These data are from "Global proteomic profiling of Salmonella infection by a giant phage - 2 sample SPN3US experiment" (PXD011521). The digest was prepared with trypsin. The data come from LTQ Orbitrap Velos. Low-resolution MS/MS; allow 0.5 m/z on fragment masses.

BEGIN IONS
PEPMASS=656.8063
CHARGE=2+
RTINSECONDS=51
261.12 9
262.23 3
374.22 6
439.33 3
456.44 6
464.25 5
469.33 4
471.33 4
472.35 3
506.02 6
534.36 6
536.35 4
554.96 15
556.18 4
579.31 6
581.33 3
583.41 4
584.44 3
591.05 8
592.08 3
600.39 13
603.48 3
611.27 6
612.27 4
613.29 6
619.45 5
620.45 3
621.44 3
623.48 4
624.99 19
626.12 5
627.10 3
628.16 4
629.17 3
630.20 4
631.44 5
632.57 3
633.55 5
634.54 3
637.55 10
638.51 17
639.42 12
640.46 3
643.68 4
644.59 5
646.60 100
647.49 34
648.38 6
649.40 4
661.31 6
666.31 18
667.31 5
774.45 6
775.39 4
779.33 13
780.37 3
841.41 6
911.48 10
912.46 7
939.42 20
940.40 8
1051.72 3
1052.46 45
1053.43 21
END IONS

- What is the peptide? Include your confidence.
  IM(ox)LC(cam)ISDTTDK
P(correct): 0.99

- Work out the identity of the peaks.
  261.12 is b2, 374.22 is b3, 464.25 is y4, 534.36 is b4, 579.31 is y5, 600.39 is y10++, 666.31 is y6, 667.31 is y6 isotope, 779.33 is y7, 780.37 is y7 isotope, 939.42 is y8, 940.40 is y8 isotope, 1052.46 is y9, 1053.43 is y9 isotope